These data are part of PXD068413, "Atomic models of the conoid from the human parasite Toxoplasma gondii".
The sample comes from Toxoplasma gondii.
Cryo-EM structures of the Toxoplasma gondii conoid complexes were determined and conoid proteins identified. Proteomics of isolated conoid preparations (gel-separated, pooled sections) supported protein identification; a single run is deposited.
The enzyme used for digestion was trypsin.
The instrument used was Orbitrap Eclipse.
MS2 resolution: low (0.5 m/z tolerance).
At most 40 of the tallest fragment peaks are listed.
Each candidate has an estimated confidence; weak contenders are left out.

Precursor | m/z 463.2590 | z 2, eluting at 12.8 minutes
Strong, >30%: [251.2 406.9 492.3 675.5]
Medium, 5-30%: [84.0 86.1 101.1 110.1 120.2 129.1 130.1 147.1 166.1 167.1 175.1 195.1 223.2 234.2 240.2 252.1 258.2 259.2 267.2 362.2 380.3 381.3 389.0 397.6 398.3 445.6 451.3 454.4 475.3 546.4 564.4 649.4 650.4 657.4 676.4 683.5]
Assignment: LHEALSQK - 99%
Mass error: +0.6 ppm; Share of listed intensity explained: 53%; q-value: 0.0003; Neutral mass: 924.503 Da
What each peak is: 406.9 -> y7^2, 251.2 -> b2, 675.5 -> y6, 110.1 -> immonium H, 546.4 -> y5, 147.1 -> y1, 223.2 -> a2, 380.3 -> b3, 362.2 -> y3 or b3-H2O, 676.4 -> y6 13C, 451.3 -> b4, 454.4 -> precursor-H2O^2, 564.4 -> b5, 475.3 -> y4, 657.4 -> y6-H2O, 258.2 -> y2-NH3